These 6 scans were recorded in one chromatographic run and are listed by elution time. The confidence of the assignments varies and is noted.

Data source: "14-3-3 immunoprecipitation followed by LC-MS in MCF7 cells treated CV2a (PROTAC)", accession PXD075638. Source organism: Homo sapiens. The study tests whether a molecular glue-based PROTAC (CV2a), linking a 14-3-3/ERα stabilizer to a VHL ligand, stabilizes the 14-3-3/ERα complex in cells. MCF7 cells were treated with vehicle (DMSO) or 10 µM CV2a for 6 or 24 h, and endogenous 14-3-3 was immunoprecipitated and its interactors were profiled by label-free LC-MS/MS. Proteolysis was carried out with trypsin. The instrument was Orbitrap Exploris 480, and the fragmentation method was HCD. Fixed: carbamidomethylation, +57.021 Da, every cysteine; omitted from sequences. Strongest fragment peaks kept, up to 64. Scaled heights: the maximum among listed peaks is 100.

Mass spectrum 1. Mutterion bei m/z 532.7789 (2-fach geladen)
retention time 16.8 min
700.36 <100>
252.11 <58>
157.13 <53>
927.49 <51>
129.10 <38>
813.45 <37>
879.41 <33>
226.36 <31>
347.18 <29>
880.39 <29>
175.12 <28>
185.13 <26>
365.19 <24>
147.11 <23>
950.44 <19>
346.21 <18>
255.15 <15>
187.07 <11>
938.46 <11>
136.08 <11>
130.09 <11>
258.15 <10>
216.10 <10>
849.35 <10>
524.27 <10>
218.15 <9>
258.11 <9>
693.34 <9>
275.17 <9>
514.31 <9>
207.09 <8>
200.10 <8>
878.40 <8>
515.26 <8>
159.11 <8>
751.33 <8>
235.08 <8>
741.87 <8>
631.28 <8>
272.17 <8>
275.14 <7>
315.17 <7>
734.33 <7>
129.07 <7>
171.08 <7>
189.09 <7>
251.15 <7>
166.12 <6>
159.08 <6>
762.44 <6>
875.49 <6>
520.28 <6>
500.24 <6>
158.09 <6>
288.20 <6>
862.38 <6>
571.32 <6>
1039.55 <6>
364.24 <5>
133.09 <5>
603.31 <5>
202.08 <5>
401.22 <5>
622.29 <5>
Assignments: y1-NH3 (158.09), y1 (175.12), b3 (252.11), y5^2 (315.17), b4-H2O (347.18), b4 (365.19), y6 (700.36), y7 (813.45)
Rank 1: GHGLAPDLER - 0.60 or GHGALPDLER - 0.15 or none of these - 0.25
The peaks leave doubt about the order of one residue pair.

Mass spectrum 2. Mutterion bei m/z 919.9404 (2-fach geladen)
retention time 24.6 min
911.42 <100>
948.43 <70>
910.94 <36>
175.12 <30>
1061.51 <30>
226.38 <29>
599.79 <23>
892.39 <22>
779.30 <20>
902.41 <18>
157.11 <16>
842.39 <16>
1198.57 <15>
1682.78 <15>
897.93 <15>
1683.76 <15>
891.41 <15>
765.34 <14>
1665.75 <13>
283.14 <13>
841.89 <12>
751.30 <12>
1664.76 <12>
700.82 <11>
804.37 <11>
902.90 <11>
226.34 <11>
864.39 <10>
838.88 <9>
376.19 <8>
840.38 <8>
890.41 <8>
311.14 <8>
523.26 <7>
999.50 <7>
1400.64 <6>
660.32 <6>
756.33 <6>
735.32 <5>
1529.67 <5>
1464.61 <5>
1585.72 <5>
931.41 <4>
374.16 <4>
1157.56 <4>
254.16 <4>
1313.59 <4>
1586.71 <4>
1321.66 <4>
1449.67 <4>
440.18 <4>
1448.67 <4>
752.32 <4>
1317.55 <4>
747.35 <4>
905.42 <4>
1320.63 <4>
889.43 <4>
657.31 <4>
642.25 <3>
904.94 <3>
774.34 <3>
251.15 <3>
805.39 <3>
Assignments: y1-H2O (157.11), y1 (175.12), b2 (254.16), y3-NH3 (374.16), y6-NH3 (752.32), y7 (840.38), y15^2 (841.89), y15^2 M+1 (842.39), parent-H2O^2 (910.94), parent-NH3^2 (911.42), b9 (999.50), b11 (1157.56), b12 (1320.63), b13 (1448.67), b13 M+1 (1449.67), y14 (1585.72), b15 (1664.76), y15-NH3 (1665.75), y15 (1682.78)
Rank 1: RPPTMTVSEASYQSER - 0.90
Calculated monoisotopic mass: 1837.8629 Da; Mass error: +1.8 ppm; Taxon: Homo sapiens

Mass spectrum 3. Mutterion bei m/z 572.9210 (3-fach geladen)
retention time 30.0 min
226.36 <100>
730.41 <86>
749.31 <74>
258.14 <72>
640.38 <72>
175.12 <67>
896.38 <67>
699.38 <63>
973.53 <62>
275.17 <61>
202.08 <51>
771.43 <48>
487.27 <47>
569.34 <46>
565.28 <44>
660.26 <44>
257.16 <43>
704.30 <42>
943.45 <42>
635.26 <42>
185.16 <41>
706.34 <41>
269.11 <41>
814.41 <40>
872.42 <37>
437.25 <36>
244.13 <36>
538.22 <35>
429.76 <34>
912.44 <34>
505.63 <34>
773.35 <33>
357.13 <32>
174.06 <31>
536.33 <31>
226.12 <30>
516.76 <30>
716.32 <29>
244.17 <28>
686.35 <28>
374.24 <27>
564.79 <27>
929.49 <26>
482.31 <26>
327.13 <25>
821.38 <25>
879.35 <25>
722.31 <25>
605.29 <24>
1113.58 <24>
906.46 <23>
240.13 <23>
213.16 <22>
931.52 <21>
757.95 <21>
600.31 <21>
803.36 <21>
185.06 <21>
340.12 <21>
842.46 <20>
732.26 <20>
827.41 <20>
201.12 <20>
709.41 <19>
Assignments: y1 (175.12), b3 (340.12), b5 (538.22), y5 (635.26), b7-H2O (704.30), b7 (722.31), y6 (749.31), b8-H2O (803.36), b8 (821.38), y7-NH3 (879.35), y7 (896.38)
Rank 1: DHSPTPSVFNSDEER - 0.99
Calculated monoisotopic mass: 1715.7387 Da; Mass error: +1.4 ppm; Taxon: Homo sapiens

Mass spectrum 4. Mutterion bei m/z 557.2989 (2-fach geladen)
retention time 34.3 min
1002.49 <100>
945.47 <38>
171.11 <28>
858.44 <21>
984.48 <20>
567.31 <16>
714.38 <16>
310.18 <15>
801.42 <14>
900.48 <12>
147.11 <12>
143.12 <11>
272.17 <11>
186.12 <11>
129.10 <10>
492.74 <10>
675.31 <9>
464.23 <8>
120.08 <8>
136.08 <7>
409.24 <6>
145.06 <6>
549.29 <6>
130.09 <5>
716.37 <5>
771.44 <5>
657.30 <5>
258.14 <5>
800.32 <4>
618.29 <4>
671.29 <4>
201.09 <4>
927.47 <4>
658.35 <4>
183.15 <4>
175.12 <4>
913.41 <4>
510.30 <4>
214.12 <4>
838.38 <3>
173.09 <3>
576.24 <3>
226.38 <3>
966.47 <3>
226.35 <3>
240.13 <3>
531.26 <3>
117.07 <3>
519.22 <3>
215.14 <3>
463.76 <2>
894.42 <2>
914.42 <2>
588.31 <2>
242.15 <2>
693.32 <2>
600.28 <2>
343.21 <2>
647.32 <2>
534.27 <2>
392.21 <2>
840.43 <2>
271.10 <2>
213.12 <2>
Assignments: y1 (175.12), a2 (186.12), b2 (214.12), y2 (272.17), y6 (658.35), y7 (771.44), y8 (900.48)
Rank 1: NVELTEVGPR - 0.80 or none of these - 0.20
Apparently also in the isolation window: IGSGSFGTVYK, 2+, precursor 558.29. Ions: y1 (147.11), b2 (171.11), b3 (258.14), y2 (310.18), y3 (409.24), y4 (510.30), y5 (567.31), y6 (714.38), y8 (858.44), y9 (945.47), y10 (1002.49)

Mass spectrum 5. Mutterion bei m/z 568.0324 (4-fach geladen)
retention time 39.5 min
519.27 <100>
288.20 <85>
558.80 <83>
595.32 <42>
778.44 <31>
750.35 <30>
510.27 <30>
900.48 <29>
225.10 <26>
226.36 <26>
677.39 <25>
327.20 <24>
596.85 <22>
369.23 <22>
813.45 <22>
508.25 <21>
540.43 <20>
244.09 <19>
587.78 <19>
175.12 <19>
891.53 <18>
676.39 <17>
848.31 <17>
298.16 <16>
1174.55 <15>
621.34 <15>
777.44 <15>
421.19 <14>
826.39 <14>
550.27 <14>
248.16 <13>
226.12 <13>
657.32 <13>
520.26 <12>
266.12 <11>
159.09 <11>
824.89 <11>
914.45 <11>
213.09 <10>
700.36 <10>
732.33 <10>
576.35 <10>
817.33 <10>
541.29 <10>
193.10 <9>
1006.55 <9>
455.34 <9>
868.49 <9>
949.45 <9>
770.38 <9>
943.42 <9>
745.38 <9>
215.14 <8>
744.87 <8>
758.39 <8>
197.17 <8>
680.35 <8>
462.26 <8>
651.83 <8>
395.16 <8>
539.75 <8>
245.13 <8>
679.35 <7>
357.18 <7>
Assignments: b2 (266.12), b3 (395.16), y3 (421.19), b4 (508.25), y4 (520.26), y9^2 (587.78), b5 (621.34), y10^2 (651.83), y5 (657.32), y12^2 (744.87), y12^2 M+1 (745.38), y13^2 (824.89), b8-H2O (949.45), y9 (1174.55)
Rank 1: HQELLCSVKPFICHVCNK - 0.99
Calculated monoisotopic mass: 2268.0966 Da; Mass error: +1.7 ppm; Taxon: Homo sapiens
Apparently also in the isolation window: QDLTTLDVTK, 2+, precursor 567.31. Ions: b2 (244.09), y2 (248.16), b3 (357.18), y4 (462.26), y6 (676.39), y7 (777.44)

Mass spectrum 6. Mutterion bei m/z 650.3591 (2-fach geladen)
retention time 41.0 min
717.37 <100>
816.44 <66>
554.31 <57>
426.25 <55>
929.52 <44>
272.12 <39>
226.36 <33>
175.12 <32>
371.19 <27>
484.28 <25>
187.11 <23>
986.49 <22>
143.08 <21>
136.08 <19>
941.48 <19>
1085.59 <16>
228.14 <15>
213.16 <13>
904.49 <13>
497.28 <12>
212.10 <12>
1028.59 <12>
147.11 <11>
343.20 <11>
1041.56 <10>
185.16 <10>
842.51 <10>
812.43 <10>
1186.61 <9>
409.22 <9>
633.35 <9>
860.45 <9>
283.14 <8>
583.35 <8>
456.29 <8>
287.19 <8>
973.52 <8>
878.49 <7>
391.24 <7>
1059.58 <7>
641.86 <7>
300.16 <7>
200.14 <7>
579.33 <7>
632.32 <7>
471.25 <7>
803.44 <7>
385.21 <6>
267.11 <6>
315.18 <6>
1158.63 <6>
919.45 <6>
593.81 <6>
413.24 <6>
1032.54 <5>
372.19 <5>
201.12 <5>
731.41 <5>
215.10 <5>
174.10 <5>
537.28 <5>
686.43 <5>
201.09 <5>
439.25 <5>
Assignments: imm(Y) (136.08), b2 (143.08), y1 (175.12), int(VL-CO) (185.16), int(AE) (201.09), int(VL) (213.16), b3 (272.12), int(AEV) (300.16), a4 (343.20), b4 (371.19), y4-NH3 (409.22), int(AEVL) (413.24), y4 (426.25), a5 (456.29), b5 (484.28), y5 (497.28), y6-NH3 (537.28), y6 (554.31), b6 (583.35), y7 (717.37), y8 (816.44), y9 (929.52), y10 (1028.59)
Rank 1: AAEVLVYGAPPGR - 0.99
Calculated monoisotopic mass: 1298.6983 Da; Mass error: +4.1 ppm; Taxon: Homo sapiens